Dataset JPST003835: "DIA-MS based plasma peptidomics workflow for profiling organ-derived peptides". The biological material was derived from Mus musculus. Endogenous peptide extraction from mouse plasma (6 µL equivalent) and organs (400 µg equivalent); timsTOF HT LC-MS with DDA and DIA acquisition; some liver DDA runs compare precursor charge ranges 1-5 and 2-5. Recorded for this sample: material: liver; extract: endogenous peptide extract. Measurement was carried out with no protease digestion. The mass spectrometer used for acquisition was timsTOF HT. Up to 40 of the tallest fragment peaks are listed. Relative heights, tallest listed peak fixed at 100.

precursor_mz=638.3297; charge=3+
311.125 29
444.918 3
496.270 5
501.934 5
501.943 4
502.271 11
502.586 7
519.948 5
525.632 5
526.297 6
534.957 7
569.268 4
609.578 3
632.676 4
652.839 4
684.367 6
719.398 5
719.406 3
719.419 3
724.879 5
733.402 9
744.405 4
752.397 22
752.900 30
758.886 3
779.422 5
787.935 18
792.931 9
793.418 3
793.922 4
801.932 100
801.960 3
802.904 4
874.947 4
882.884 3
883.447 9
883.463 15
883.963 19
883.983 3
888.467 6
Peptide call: HPKTKAFVTHGGANGVYE (low)
Precursor neutral mass: 1911.967 Da
Marked peaks:
* 311.125 = y2
* 752.397 = b15^2+
* 752.900 = b15^2+ M+1
* 792.931 = b16-H2O^2+
* 793.418 = b16-NH3^2+
* 793.922 = b16-NH3^2+ M+1
* 801.932 = b16^2+
* 874.947 = b17-NH3^2+
* 883.463 = b17^2+
* 883.963 = b17^2+ M+1
* 888.467 = y17^2+